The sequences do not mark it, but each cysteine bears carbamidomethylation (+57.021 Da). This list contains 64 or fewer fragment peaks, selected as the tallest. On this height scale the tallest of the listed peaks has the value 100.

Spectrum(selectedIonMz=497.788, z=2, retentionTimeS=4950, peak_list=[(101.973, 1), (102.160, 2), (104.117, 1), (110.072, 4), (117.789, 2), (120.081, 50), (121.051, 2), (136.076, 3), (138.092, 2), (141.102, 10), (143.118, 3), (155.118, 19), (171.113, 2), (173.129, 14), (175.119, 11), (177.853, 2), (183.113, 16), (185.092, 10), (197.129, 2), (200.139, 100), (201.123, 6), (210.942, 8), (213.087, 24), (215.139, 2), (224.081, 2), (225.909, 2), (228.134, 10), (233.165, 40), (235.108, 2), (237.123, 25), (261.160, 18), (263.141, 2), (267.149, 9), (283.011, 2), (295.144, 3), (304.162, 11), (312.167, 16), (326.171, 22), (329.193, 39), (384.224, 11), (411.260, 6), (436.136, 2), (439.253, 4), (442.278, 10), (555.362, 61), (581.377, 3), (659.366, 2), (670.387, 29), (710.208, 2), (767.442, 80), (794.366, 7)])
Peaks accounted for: a2+ (200.139) | y7+ (767.442) | y5+ (555.362) | y3+ (329.193) | y6+ (670.387) | int. PD (213.087) | int. IPD (326.171) | y3-NH3+ (312.167) | y1+ (175.119) | y7++ (384.224) | b2+ (228.134) | y4+ (442.278) | int. PD-CO (185.092) | int. IPDL (439.253)
Likeliest peptide: NIPDLLPGR, near certain
Modified residues: none; Chemical formula: C44H75N13O13; Monoisotopic mass: 993.5607 Da; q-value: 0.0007; From protein: Fibronectin (FN1, P02751); Location: 776-784; Organism: Homo sapiens; Observed mass: 993.561 Da; Specificity: one end was not made by the enzyme; Residues whose order the peaks leave open: N1-I2, P7-G8

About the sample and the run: This one is from Homo sapiens. The sample: material: brain microvessels; extract: tryptic peptides (FASP). Enzyme: trypsin. Fragmentation: HCD; instrument: Q Exactive HF.